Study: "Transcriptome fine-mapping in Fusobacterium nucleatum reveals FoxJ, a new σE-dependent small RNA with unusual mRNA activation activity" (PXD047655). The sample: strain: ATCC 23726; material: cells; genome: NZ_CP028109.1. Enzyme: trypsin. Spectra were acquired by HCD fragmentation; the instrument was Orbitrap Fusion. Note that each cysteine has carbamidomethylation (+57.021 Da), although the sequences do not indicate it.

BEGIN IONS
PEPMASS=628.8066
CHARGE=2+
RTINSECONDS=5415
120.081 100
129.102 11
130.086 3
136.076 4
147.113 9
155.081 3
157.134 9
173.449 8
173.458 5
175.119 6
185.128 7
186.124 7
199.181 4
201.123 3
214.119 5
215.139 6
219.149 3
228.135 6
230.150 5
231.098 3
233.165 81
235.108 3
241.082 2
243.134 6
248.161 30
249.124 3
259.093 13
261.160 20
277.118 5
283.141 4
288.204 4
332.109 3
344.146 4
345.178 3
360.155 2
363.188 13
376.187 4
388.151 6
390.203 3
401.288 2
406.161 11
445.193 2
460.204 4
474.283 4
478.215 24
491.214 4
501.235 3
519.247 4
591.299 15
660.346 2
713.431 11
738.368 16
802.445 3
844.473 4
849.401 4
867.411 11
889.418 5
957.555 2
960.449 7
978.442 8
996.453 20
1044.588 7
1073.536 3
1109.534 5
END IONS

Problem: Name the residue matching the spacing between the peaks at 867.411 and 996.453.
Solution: The residue mass of glutamate (E) is 129.043, which matches the gap of 129.042.

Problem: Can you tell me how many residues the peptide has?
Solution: Its length is 10 residues.

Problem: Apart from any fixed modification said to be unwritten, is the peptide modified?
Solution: No, there is none to report.

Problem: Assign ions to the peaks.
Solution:
147.113	y1+ +K
248.161	y2+ +T
363.188	y3+ +D
478.215	y4+ +D
591.299	y5+ +I
738.368	y6+ +F
867.411	y7+ +E
996.453	y8+ +E
1109.534	y9+ +L
261.160	b2+ +FL
390.203	b3+ +E
519.247	b4+ +E
129.102	y1-H2O+
130.086	y1-NH3+
230.150	y2-H2O+
345.178	y3-H2O+
460.204	y4-H2O+
849.401	y7-H2O+
978.442	y8-H2O+
501.235	b4-H2O+
233.165	a2+
215.139	int LE-CO
231.098	int EE-CO
241.082	int EE-H2O
243.134	int LE
249.124	int EF-CO
259.093	int EE
277.118	int EF
332.109	int DDT
344.146	int IDD
376.187	int FID
388.151	int EEF-H2O
406.161	int EEF
445.193	int IDDT
491.214	int FIDD
120.081	imm F

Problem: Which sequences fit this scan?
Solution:
1. FLEEFIDDTK, almost certain, 99%
Apparently also in the isolation window: NVSLMPIAGSIR/2 at m/z 629.35, with y1+ 175.119, b2+ 214.119, y2+ 288.204, y7+ 713.431, y8+ 844.473, y9+ 957.555, y10+ 1044.588